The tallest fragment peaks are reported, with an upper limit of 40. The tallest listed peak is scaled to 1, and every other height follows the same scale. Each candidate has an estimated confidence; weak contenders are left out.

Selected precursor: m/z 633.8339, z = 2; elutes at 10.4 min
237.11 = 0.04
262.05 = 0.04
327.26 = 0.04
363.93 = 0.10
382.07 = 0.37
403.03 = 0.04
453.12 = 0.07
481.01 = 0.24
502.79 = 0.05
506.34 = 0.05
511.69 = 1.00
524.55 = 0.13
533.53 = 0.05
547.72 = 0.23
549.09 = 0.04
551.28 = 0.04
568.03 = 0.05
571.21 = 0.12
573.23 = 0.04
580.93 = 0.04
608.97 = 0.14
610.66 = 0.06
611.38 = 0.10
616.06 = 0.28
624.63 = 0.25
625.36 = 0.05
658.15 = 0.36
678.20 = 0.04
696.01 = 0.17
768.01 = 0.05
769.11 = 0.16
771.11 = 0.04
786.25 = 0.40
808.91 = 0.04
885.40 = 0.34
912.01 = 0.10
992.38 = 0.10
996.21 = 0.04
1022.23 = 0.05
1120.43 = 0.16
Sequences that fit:
1. MIHVQSPAQQK (confident, 99%)
Modified residues: none
Precursor error: -1.4 ppm
Explained intensity: 64%
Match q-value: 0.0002
Precursor neutral mass: 1265.653 Da
Fragment ions: 363.93 is b_3-18; 382.07 is b_3; 403.03 is y_3; 453.12 is a_4; 481.01 is b_4; 502.79 is y_9-18^2+; 511.69 is y_9^2+; 571.21 is y_5; 624.63 is parent-18^2+; 658.15 is y_6; 678.20 is b_6-18; 786.25 is y_7; 885.40 is y_8; 992.38 is b_9; 1120.43 is b_10

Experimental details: Digestion protease: trypsin. The spectra come from Orbitrap Fusion Lumos, and fragmentation was by CID. MS2 resolution: low (0.5 m/z tolerance).